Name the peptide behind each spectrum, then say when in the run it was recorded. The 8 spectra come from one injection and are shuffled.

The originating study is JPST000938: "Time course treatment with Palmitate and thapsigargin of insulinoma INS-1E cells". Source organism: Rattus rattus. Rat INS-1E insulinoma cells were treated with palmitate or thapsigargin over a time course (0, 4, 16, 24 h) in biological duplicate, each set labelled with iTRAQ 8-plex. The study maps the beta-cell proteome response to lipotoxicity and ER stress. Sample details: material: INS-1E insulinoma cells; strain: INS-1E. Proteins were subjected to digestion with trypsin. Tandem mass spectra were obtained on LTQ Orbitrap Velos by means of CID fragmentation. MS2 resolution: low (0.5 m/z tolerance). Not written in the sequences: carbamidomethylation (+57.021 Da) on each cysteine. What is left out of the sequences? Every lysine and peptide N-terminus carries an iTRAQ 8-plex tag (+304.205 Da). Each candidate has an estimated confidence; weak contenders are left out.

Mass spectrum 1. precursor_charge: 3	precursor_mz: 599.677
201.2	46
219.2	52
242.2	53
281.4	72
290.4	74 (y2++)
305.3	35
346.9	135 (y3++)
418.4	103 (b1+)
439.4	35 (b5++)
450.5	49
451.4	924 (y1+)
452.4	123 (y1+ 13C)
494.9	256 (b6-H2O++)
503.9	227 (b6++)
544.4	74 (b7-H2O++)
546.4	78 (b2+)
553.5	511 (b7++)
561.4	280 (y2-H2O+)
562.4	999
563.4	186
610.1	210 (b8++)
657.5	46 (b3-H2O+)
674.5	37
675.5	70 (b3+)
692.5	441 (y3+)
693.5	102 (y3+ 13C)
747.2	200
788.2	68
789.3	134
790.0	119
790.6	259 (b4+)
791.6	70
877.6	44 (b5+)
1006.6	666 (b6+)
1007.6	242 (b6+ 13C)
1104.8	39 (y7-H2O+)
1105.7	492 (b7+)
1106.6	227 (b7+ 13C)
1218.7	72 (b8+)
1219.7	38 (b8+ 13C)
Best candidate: LQEDSEVLQK [firm]
Eluted at 43.0 min

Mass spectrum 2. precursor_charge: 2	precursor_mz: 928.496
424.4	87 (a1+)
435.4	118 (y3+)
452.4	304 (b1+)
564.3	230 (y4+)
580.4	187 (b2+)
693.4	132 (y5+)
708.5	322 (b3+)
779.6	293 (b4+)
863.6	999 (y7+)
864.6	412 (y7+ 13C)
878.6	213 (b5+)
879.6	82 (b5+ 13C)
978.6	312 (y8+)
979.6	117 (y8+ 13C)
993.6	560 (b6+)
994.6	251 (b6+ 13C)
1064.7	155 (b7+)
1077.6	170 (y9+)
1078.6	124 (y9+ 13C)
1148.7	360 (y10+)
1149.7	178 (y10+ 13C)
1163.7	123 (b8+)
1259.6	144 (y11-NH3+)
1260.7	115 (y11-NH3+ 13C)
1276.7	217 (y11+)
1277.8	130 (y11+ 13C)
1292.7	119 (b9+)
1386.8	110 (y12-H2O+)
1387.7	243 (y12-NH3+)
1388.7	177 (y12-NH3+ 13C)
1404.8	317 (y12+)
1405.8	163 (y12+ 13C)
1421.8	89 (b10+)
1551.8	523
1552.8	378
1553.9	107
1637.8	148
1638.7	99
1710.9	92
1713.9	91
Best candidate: FQQAVDAVEEFLR [firm]
Eluted at 73.6 min

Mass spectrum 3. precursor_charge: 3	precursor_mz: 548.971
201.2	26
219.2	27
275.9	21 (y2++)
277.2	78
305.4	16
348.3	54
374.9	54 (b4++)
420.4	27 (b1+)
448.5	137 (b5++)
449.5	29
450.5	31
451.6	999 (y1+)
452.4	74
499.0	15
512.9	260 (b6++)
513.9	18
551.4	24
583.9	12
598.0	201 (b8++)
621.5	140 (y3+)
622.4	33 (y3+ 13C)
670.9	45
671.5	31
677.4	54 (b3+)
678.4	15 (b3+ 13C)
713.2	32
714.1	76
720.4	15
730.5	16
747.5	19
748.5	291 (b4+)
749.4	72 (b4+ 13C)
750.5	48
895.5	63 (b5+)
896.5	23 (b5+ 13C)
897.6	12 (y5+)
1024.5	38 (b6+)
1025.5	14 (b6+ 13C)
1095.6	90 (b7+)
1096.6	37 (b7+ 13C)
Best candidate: DQEAFEAVK [firm]
Eluted at 39.5 min

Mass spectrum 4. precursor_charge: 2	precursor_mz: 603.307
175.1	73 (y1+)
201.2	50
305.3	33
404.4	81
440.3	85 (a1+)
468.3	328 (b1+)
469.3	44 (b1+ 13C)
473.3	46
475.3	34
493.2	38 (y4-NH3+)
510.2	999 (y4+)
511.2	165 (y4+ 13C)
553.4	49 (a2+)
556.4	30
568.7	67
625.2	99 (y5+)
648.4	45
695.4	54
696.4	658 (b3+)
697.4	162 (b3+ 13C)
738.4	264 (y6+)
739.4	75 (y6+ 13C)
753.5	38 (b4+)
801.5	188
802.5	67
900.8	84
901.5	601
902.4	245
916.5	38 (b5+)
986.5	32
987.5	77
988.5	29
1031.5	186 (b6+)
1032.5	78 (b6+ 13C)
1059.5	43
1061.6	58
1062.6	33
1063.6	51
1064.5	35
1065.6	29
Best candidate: YLDGYDR [firm]
Eluted at 38.1 min

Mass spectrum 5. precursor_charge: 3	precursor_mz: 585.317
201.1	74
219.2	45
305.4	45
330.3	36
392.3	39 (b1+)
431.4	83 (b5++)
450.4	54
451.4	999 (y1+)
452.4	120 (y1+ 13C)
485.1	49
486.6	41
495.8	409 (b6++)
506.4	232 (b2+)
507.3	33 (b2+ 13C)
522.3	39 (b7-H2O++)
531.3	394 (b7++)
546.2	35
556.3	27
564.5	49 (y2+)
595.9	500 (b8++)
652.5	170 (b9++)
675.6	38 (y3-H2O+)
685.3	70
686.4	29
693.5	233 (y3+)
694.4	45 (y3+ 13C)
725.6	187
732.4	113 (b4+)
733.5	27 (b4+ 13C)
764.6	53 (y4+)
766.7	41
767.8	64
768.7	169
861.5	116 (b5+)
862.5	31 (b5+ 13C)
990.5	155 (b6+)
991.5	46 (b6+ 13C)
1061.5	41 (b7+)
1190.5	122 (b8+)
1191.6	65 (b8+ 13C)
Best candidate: SNPEEEAELK [firm]
Eluted at 32.1 min

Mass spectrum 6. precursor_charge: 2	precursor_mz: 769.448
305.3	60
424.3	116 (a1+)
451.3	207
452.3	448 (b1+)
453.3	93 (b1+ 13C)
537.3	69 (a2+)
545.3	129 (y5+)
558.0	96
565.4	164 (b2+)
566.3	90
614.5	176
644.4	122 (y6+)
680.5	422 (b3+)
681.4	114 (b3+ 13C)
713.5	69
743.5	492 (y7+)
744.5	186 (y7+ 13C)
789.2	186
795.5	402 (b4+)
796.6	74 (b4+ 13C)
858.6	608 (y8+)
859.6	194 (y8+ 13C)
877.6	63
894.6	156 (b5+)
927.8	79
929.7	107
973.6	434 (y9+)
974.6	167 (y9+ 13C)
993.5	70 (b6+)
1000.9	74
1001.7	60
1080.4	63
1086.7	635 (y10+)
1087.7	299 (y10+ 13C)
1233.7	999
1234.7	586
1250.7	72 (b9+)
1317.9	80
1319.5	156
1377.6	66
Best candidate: FIDDVVSAVLR [firm]
Eluted at 70.9 min

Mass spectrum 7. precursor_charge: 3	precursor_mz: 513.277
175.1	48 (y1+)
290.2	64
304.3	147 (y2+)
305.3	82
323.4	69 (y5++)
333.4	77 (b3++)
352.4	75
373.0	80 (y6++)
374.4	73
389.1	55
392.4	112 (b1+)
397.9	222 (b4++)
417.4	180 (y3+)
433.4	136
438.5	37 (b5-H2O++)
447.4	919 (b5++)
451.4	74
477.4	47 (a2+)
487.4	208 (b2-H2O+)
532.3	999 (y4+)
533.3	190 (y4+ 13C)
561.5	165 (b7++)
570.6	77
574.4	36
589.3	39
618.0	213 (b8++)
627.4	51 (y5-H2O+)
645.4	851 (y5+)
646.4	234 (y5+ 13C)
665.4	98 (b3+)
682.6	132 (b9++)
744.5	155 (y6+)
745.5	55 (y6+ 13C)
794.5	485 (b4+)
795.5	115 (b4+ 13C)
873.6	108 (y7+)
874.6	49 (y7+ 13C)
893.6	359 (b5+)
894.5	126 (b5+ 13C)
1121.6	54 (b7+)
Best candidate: SICEVLDLER [firm]
Eluted at 54.2 min

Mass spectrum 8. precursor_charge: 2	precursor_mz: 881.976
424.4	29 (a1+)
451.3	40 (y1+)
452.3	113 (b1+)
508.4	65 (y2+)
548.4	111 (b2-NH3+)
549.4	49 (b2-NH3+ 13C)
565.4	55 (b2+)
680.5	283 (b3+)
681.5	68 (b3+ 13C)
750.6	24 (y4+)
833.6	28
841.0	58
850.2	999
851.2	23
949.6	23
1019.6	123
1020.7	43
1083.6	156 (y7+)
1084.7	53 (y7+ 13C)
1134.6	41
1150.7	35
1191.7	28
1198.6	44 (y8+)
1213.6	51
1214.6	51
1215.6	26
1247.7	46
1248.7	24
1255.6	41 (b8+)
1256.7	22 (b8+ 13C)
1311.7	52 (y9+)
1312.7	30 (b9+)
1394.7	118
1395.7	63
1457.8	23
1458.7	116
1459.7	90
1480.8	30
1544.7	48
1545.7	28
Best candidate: FIDGEM[Oxidation]LEGK [firm]
Eluted at 46.6 min